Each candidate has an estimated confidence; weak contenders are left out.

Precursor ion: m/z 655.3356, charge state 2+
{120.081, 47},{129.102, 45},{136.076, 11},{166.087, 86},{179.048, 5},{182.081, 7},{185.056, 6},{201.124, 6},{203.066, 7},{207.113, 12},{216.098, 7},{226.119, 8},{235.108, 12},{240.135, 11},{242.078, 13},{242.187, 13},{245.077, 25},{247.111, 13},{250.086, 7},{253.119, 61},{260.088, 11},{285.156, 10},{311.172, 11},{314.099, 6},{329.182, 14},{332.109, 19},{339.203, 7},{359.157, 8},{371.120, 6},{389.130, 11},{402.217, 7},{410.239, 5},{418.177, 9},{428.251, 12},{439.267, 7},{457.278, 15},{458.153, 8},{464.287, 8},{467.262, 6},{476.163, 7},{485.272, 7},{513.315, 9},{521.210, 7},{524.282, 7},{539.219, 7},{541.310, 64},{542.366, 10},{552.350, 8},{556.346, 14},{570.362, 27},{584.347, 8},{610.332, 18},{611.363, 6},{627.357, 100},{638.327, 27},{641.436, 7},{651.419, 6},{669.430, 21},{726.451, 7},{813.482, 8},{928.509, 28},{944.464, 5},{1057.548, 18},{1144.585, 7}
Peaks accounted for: y1 +F = 166.087; y2 +S = 253.119; b2 +LK = 242.187; b5 +GAS = 457.278; b6 +I = 570.362; b7 +V = 669.430; b8 +G = 726.451; b9 +S = 813.482; b10 +D = 928.509; b11 +E = 1057.548; b12 +S = 1144.585; y2-H2O = 235.108; b5-H2O = 439.267; b6-H2O = 552.350; b7-H2O = 651.419; a6 = 542.366; a7 = 641.436; internal GAS = 216.098; internal GSD-H2O = 242.078; internal GSD = 260.088; internal SDE-H2O = 314.099; internal GASI = 329.182; internal SDE = 332.109; internal VGSD = 359.157; internal GSDE = 389.130; imm(F) = 120.081
Possible sequences:
1. LKGASIVGSDESF, firm
PTMs: none; Theoretical neutral mass: 1308.6561 Da; Precursor error: +0.4 ppm; Matched intensity: 47%; Cleavages seen: 9 of 12; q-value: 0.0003; Species: Caenorhabditis elegans

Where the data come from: The sample was sourced from Caenorhabditis elegans. Sample conditions: strain: syp-4::ha(ie29); gfp::cosa-1(meIs8); genotype: HA-tagged SYP-4, GFP-tagged COSA-1; material: meiotic nuclei from germline; time: young adult (48 hours after L1); medium: peptone-enriched nematode growth medium with E. coli OP50; treatment: bait: anti-HA antibody (SYP-4::HA); extract: anti-HA immunoprecipitation, in-gel digestion. The proteins had been digested by chymotrypsin.